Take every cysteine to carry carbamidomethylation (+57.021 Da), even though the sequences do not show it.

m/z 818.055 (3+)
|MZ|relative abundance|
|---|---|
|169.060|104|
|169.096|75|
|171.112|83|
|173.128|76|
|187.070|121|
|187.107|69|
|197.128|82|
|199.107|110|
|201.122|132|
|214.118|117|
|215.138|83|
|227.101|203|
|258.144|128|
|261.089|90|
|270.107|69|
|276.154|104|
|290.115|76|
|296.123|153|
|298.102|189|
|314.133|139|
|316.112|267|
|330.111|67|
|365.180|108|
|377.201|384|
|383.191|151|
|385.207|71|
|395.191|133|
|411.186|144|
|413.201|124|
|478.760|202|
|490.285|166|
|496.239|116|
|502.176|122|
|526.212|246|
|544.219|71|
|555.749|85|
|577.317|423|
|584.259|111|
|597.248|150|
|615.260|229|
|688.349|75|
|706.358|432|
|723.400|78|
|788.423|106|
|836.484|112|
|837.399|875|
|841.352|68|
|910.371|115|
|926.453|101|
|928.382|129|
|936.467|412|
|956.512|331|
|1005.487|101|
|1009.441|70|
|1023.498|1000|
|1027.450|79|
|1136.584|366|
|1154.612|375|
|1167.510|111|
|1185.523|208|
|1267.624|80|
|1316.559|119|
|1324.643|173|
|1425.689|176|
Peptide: EGEIDAPESVTGMLSVMESLTEK (99%)
Elemental formula: C102H170N24O41S2 | Calculated mass: 2451.1397 Da | Backbone bonds with an ion: 18 of 22 | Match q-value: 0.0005 | Measured neutral mass: 2451.143 Da | Peptide ends: one end was not made by the enzyme | Residues the ladder does not order: E1-G2, I4-D5, P7-E8, E22-K23
Assigned peaks: 169.060 b(2)-H2O, 169.096 internal AP, 173.128 internal VT-CO, 187.070 b(2), 187.107 internal SV, 197.128 internal LT-H2O, 199.107 internal PE-CO, 201.122 internal VT, 215.138 internal LT, 227.101 internal PE, 258.144 y(2)-H2O, 261.089 internal ME, 276.154 y(2), 290.115 internal TGM, 296.123 internal PES-H2O, 298.102 b(3)-H2O, 314.133 internal PES, 316.112 b(3), 377.201 y(3), 411.186 b(4)-H2O, 413.201 internal PESV, 490.285 y(4), 526.212 b(5)-H2O, 544.219 b(5), 577.317 y(5), 597.248 b(6)-H2O, 615.260 b(6), 688.349 y(6)-H2O, 706.358 y(6), 837.399 y(7), 841.352 b(8), 910.371 b(9)-H2O, 928.382 b(9), 936.467 y(8), 1005.487 y(9)-H2O, 1009.441 b(10)-H2O, 1023.498 y(9), 1027.450 b(10), 1136.584 y(10), 1167.510 b(12)-H2O, 1185.523 b(12), 1267.624 y(11), 1316.559 b(13), 1324.643 y(12), 1425.689 y(13)

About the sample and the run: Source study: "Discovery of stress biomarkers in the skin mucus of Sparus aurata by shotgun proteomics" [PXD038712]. Species: Sparus aurata. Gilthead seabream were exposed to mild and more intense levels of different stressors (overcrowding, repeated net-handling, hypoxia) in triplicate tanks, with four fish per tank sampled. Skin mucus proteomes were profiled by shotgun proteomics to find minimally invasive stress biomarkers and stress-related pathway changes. The peptides come from proteins digested with trypsin. Spectra from Q Exactive.